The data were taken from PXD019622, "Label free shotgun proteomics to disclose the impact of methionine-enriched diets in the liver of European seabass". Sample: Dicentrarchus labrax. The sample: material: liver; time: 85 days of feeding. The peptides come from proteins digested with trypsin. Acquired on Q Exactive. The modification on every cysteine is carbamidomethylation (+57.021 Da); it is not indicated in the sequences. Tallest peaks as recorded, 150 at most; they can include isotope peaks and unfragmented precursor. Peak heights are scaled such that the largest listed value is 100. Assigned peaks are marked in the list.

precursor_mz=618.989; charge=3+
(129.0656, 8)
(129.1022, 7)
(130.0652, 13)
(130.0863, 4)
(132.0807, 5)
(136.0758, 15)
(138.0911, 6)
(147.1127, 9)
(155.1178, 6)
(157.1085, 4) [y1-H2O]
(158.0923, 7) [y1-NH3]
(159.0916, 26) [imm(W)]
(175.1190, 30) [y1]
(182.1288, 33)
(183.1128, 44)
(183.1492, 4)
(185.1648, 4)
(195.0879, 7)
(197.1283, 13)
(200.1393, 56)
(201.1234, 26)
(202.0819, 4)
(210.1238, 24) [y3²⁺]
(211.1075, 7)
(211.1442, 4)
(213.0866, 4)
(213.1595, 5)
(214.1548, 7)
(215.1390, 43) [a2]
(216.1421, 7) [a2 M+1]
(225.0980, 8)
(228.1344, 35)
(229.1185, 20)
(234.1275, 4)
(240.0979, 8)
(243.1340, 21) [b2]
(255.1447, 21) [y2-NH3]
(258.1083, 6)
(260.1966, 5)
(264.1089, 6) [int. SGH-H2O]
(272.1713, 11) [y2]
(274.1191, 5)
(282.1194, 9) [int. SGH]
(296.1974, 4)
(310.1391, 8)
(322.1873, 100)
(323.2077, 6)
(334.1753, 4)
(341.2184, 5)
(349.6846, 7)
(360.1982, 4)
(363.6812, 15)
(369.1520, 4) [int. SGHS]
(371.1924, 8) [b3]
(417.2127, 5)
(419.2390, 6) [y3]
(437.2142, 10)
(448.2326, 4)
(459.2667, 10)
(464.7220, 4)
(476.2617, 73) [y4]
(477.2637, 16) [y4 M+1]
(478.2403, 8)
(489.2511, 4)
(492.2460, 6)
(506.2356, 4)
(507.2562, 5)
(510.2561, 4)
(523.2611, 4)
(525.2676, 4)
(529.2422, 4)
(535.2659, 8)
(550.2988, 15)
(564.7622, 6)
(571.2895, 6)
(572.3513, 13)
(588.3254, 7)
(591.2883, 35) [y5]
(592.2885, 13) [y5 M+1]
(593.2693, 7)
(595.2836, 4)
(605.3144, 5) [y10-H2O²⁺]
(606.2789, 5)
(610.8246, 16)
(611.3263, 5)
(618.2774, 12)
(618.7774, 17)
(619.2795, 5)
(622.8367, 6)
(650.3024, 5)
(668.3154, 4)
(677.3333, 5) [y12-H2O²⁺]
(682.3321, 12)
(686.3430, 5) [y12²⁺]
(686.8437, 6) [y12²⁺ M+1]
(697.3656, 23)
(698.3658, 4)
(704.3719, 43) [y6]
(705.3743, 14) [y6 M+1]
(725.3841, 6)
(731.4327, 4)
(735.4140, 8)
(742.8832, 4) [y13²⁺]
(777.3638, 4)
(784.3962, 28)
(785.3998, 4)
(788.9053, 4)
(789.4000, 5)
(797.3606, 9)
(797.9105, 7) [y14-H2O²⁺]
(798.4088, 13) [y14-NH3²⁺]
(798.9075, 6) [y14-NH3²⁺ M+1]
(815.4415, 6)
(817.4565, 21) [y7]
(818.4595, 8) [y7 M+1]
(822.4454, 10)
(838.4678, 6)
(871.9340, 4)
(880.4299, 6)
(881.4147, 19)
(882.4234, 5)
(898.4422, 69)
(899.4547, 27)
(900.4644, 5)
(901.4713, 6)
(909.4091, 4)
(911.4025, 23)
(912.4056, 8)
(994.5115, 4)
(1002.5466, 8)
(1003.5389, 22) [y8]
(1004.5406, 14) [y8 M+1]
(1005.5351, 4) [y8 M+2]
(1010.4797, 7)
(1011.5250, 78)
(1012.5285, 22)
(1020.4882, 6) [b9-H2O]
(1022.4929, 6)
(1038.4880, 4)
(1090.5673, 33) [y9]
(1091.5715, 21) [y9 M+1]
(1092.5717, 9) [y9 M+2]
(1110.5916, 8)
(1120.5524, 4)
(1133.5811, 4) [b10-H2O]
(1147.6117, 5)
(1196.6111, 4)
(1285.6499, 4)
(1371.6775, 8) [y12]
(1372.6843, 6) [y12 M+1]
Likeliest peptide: LEQLSGHSWLLDGFPR [99%]
PTMs: none | Matched intensity: 34% | Source protein: GTP:AMP phosphotransferase AK3, mitochondrial (AK3, A0A8C4IMU6) | Residues: 76-91 | Organism: Dicentrarchus labrax | Neutral mass: 1853.945 Da | Stretches of unproven order: L1-E2, S5-H7